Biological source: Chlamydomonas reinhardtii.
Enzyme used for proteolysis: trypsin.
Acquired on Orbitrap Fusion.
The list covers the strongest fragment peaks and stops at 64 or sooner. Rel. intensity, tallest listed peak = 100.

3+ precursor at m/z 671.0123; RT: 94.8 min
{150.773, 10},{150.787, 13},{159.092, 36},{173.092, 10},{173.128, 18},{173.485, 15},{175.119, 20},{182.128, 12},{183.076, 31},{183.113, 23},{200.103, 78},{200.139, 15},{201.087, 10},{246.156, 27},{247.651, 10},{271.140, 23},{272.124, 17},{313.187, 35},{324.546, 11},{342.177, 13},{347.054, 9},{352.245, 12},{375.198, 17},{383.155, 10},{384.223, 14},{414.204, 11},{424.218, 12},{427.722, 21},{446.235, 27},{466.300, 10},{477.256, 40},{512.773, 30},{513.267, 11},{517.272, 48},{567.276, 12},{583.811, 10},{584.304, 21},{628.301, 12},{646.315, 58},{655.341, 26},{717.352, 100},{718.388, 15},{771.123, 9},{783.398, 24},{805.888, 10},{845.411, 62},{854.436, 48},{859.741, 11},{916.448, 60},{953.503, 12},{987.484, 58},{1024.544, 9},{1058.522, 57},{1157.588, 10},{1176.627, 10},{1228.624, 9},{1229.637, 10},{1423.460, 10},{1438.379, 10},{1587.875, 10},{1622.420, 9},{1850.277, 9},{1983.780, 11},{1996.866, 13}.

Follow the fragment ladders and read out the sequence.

Precursor record: m/z 671.0123 | charge 3+ | neutral mass 2010.015 Da.

Beginning at water plus a proton (19.018), read the y ions from the C-terminus:
y1 175.119: +156.101 = R
y2 246.156: +71.037 = A
y3 375.198: +129.042 = E
y4 446.235: +71.037 = A
y5 517.272: +71.037 = A
y6 646.315: +129.043 = E
y7 717.352: +71.037 = A
y8 845.411: +128.059 = Q
y9 916.448: +71.037 = A
y10 987.484: +71.036 = A
y11 1058.522: +71.038 = A
y12 1157.588: +99.066 = V
y13 1228.624: +71.036 = A
Subtract the last y ion from the whole peptide (MH+): 782.40 = a gap that this step does not resolve

The b ladder begins at 1.007 (a proton) and is read from the N-terminus:
b2 200.103: +199.096 = a gap that fits A + Q (order open)
b3 313.187: +113.084 = L/I
b4 384.223: +71.036 = A
b5 513.267: +129.044 = E
b6 584.304: +71.037 = A
b7 655.341: +71.037 = A
b8 783.398: +128.057 = Q
b9 854.436: +71.038 = A
b10 953.503: +99.067 = V
b11 1024.544: +71.041 = A

Combined: (199.096 Da)LAEAAQAVAAAQAEAAEAR. These steps give only the mass of each gap. L = Leu or Ile.

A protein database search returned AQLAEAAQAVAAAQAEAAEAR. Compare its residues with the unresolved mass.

AQ weighs 199.096, for the gap of 199.096.
Total: 2010.013 Da calculated, 2010.015 Da from the precursor.

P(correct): 0.99
Ions assigned: 173.092 -> int AE-CO, 175.119 -> y(1), 183.076 -> b(2)-NH3, 200.103 -> b(2), 201.087 -> int AE, 246.156 -> y(2), 271.140 -> int AAQ, 272.124 -> int AEA, 313.187 -> b(3), 342.177 -> int AAQA, 375.198 -> y(3), 384.223 -> b(4), 414.204 -> y(8)-H2O(2+), 446.235 -> y(4), 513.267 -> b(5), 517.272 -> y(5), 567.276 -> b(6)-NH3, 584.304 -> b(6), 628.301 -> y(6)-H2O, 646.315 -> y(6), 655.341 -> b(7), 717.352 -> y(7), 783.398 -> b(8), 805.888 -> y(17)-NH3(2+), 845.411 -> y(8), 854.436 -> b(9), 916.448 -> y(9), 953.503 -> b(10), 987.484 -> y(10), 1024.544 -> b(11), 1058.522 -> y(11), 1157.588 -> y(12), 1228.624 -> y(13), 1229.637 -> y(13) M+1